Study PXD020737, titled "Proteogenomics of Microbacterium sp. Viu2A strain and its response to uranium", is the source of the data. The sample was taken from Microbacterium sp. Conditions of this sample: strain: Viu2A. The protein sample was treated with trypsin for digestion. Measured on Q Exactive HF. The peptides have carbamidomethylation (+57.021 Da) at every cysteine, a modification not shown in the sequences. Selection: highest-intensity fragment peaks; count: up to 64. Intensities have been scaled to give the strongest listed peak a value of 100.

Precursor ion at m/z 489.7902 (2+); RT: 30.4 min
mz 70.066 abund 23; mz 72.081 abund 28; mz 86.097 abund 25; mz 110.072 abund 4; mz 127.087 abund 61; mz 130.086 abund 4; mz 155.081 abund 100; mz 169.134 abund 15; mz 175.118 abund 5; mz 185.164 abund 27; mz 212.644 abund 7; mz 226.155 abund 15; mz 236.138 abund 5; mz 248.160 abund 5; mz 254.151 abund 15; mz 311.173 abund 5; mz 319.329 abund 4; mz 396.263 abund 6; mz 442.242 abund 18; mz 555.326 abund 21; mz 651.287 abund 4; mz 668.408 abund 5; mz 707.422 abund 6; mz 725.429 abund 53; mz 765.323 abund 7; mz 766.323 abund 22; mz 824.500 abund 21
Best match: GPVGLIGHTK (near certain, 99%)
Modified residues: none | Share of listed intensity explained: 81% | Precursor neutral mass: 977.566 Da
Fragment matches:
y2: 248.160
y4: 442.242
y5: 555.326
y6: 668.408
y7: 725.429
y8: 824.500
b2: 155.081
b3: 254.151
b4: 311.173
y1-NH3: 130.086
y7-H2O: 707.422
b3-H2O: 236.138
a2: 127.087
a3: 226.155
imm(P): 70.066
imm(V): 72.081
imm(L/I): 86.097
imm(H): 110.072